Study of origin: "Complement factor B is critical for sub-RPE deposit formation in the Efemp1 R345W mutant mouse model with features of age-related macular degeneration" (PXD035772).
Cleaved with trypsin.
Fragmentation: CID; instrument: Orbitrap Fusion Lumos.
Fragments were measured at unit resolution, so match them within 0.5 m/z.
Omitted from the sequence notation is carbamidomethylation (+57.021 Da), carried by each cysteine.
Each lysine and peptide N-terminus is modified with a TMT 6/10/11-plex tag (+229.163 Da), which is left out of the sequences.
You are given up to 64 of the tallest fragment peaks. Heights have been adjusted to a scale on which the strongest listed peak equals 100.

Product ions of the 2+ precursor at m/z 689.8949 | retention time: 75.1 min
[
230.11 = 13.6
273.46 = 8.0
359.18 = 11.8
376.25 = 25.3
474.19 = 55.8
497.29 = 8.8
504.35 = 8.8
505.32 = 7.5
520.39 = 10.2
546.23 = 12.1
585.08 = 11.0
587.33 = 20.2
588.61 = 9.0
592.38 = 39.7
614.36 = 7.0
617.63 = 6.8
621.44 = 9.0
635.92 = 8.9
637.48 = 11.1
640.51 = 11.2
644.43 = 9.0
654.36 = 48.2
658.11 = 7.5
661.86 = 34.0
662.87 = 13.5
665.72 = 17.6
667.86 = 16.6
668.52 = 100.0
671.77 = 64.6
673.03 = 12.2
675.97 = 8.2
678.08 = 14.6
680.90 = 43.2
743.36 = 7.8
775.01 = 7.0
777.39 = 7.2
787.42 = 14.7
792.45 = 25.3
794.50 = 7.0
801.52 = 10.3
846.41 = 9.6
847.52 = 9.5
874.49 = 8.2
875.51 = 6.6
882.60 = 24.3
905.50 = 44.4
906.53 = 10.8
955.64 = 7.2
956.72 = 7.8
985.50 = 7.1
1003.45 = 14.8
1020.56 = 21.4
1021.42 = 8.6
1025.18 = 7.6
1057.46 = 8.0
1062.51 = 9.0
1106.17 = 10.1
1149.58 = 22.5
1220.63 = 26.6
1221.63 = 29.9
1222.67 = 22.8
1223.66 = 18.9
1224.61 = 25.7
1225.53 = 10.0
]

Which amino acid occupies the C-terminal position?
K = lysine.

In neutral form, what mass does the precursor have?
Neutral mass = 2 × (m/z − 1.00728) = 1377.775 Da.

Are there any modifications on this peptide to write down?
None to report.

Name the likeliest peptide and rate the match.
EDLTVSEK
Posterior probability: 99%

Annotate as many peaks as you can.
474.19 b2 | 905.50 y6 | 680.90 precursor-H2O^2 | 592.38 y3 | 376.25 y1 | 792.45 y5 | 1020.56 y7 | 587.33 b3 | 1003.45 b7 | 787.42 b5 | 359.18 b1 | 906.53 y6 iso1 | 846.41 a6 | 1021.42 y7 iso1 | 874.49 b6 | 505.32 y2 | 985.50 b7-H2O

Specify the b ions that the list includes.
b1, b2, b3, b5, b6 and b7.

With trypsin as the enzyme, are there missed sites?
None present.

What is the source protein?
GRAM domain-containing protein 4 (Gramd4, Q8CB44), residues 346 to 353.

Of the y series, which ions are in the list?
y1, y2, y3, y5, y6 and y7.